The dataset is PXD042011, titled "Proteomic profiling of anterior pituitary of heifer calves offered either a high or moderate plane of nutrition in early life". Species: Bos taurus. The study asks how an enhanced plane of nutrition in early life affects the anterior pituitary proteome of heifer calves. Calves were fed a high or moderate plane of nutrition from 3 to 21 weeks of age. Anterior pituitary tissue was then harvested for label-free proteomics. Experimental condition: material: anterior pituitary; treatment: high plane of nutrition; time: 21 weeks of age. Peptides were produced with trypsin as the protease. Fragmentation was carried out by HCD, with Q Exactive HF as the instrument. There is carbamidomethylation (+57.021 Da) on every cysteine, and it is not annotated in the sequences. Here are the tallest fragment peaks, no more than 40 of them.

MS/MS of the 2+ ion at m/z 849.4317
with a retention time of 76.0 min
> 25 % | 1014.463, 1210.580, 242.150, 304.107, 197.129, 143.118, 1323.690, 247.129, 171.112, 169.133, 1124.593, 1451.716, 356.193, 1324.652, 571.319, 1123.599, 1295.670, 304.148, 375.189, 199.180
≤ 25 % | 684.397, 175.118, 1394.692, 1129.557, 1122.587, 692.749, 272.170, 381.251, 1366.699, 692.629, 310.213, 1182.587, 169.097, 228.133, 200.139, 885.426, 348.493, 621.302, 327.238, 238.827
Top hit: RFGPYYTEPVIAGLD [99%]
Mass error: +1.6 ppm
Explained intensity: 45%
Backbone bonds with an ion: 7 of 14
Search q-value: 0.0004
Protein match: Proteasome subunit beta type-3 (PSMB3, P33672)
Organism: Bos taurus
Residues whose order the peaks leave open: R1-Y5, Y6-T7, P9-V10, L14-D15
Fragment annotation:
y_2 247.13
y_3 304.15
y_4 375.19
y_7 684.40
b_5 621.30
b_7 885.43
b_8 1014.46
b_10 1210.58
b_11 1323.69
b_12 1394.69
b_13 1451.72
a_10 1182.59
a_11 1295.67
int(IAG) 242.15
int(PVI) 310.21